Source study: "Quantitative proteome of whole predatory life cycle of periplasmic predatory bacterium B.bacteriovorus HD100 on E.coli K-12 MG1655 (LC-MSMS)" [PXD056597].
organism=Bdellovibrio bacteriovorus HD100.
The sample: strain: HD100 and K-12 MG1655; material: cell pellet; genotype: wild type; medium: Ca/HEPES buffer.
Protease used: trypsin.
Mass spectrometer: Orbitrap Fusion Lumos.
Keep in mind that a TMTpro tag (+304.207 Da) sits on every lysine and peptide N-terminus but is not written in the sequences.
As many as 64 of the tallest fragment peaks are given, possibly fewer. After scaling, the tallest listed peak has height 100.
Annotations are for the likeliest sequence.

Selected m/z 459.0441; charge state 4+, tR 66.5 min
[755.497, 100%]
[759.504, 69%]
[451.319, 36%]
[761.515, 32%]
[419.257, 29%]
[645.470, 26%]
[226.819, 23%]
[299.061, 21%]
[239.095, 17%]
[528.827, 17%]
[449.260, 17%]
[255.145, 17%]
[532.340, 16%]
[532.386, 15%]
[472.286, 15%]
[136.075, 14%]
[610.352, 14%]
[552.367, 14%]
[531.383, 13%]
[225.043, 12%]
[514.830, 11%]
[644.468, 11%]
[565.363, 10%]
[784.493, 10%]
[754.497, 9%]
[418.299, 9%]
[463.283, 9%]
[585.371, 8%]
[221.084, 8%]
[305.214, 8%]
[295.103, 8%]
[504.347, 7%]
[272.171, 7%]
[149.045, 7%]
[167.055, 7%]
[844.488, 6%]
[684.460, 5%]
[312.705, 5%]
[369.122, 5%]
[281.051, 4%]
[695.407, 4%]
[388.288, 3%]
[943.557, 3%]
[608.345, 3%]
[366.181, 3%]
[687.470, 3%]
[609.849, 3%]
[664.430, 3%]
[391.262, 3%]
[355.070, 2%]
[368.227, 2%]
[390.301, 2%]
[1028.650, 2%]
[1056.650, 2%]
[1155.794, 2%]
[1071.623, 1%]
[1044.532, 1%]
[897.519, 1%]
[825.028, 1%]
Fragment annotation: y1 +K (451.319), y2 +N (565.363), y3 +V (664.430), b6 (943.557), b6^2+ (472.286), b7 +I (1056.650), b7^2+ (528.827), b8^2+ +L (585.371), y4-H2O (759.504), b6-H2O^2+ (463.283), a7 (1028.650), cleaved tag (305.214)
Putative IDs:
#1 RANIPSILVNK [0.45]
#2 RANIPSIIVNK [0.45]
Mass alone cannot separate the I and L versions.